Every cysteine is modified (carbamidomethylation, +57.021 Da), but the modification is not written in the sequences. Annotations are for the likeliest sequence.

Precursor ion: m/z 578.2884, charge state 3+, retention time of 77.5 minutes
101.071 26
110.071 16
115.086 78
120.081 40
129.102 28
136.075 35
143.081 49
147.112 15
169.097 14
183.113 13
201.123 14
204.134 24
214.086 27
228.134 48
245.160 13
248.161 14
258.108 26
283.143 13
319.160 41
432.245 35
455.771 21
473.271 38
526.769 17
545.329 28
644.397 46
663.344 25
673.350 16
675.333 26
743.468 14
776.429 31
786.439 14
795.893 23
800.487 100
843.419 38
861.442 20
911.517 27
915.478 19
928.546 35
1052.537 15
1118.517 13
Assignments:
| m/z | ion |
|---|---|
| 147.112 | y1 |
| 248.161 | y2 |
| 473.271 | y4 |
| 673.350 | y6 |
| 786.439 | y7 |
| 915.478 | y8 |
| 1052.537 | y9 |
| 526.769 | y9++ |
| 795.893 | y13++ |
| 143.081 | b2 |
| 258.108 | b3 |
| 129.102 | y1-H2O |
| 228.134 | y4-H2O++ |
| 115.086 | a2 |
| 101.071 | immonium Q |
| 110.071 | immonium H |
| 120.081 | immonium F |
| 136.075 | immonium Y |
Proposed peptide: AADLYFHELAEPQTK
ID confidence: secure, 99%
Mods: none | Chemical formula: C79H117N19O25 | Error: -2.0 ppm | Share of listed intensity explained: 45% | Backbone bonds with an ion: 9 of 14 | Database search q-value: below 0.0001 | Precursor neutral mass: 1731.843 Da | Order not fixed by the main ion series: L4-F6, A10-E11, P12-Q13
Further peaks fit a co-eluting peptide: HSVEPILLPAPTSQKD/3 at m/z 577.98, with b6 663.344, y6 675.333, b7 776.429, y8 843.419

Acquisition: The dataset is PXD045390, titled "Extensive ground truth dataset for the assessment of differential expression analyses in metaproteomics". Digestion enzyme: trypsin. The peptide ions were fragmented by HCD; the mass spectrometer was Orbitrap Exploris 480.